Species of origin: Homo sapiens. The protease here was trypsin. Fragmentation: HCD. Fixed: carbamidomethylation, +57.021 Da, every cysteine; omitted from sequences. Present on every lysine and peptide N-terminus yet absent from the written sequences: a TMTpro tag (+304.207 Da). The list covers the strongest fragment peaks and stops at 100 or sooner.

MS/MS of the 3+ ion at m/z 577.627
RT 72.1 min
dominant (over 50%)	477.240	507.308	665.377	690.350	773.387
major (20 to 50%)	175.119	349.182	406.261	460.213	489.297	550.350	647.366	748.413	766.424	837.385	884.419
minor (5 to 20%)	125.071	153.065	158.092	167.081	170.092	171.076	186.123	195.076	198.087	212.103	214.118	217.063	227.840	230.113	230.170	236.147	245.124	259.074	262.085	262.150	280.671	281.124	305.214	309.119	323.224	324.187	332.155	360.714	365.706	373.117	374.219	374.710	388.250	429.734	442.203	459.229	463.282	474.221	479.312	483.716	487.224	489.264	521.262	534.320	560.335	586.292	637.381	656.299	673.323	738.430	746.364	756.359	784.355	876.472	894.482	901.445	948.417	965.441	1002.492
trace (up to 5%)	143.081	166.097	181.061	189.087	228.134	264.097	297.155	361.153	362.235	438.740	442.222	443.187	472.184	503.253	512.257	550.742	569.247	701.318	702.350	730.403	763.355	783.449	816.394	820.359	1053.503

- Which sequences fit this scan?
  TTASTQM(+15.99)NVQSSR 0.99

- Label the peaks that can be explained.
  * 158.092 = y1-NH3
* 171.076 = int ST-H2O
* 175.119 = y1
* 186.123 = int NV-CO
* 189.087 = int ST
* 212.103 = int TQ-H2O
* 214.118 = int NV
* 228.134 = int VQ
* 230.113 = int TQ
* 245.124 = y2-NH3
* 262.085 = int M(+15.99)N
* 262.150 = y2
* 305.214 = tag ion
* 332.155 = y3-NH3
* 349.182 = y3
* 361.153 = int M(+15.99)NV
* 406.261 = b1
* 459.229 = y4-H2O
* 460.213 = y4-NH3
* 474.221 = y8-H2O++
* 477.240 = y4
* 479.312 = a2
* 489.297 = b2-H2O
* 507.308 = b2
* 550.350 = a3
* 560.335 = b3-H2O
* 637.381 = a4
* 647.366 = b4-H2O
* 665.377 = b4
* 673.323 = y6-NH3
* 690.350 = y6
* 738.430 = a5
* 748.413 = b5-H2O
* 766.424 = b5
* 773.387 = y7-CH4SO
* 820.359 = y7-NH3
* 837.385 = y7
* 876.472 = b6-H2O
* 894.482 = b6
* 901.445 = y8-CH4SO
* 948.417 = y8-NH3
* 965.441 = y8
* 1002.492 = y9-CH4SO

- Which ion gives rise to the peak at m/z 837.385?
  m/z 837.385 is y7: the last 7 residues (MNVQSSR), charge 1+.

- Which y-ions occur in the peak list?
  y1, y2, y3, y4, y6, y7 and y8.